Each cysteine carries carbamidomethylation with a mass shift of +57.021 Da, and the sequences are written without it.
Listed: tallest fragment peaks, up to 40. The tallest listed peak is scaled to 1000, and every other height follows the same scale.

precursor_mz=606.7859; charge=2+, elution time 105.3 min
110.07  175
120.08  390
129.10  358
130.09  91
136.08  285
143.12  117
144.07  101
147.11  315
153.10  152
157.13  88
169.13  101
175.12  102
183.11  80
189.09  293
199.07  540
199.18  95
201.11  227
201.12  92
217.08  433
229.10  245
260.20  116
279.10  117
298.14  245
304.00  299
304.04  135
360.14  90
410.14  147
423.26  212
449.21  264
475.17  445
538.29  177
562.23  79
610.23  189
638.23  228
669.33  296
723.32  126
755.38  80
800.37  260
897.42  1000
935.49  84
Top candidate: DTVPMMDYLK (high)
Modifications: none; Chemical formula: C53H85N11O17S2; Monoisotopic mass: 1211.5566 Da; Error: +0.5 ppm; Bonds covered: 8 of 9; Measured neutral mass: 1211.557 Da
Fragment matches:
110.07  175 ?
120.08  390 ?
129.10  358 y1-H2O+
130.09  91 y1-NH3+
136.08  285 imm Y
143.12  117 ?
144.07  101 ?
147.11  315 y1+
153.10  152 ?
157.13  88 ?
169.13  101 ?
175.12  102 ?
183.11  80 internal TV-H2O
189.09  293 a2+
199.07  540 b2-H2O+
199.18  95 ?
201.11  227 internal PM-CO
201.12  92 internal TV
217.08  433 b2+
229.10  245 internal PM
260.20  116 y2+
279.10  117 internal DY
298.14  245 b3-H2O+
304.00  299 ?
304.04  135 ?
360.14  90 internal PMM
410.14  147 internal MDY
423.26  212 y3+
449.21  264 y7++
475.17  445 internal PMMD
538.29  177 y4+
562.23  79 ?
610.23  189 ?
638.23  228 internal PMMDY
669.33  296 y5+
723.32  126 ?
755.38  80 ?
800.37  260 y6+
897.42  1000 y7+
935.49  84 ?

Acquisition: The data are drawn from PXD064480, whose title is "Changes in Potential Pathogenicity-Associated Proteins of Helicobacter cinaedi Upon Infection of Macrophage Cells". The biological material was derived from Helicobacter cinaedi CCUG 18818 = ATCC BAA-847. The sample: strain: ATCC BAA-847. Digestion: trypsin. The measurements were made on Q Exactive HF.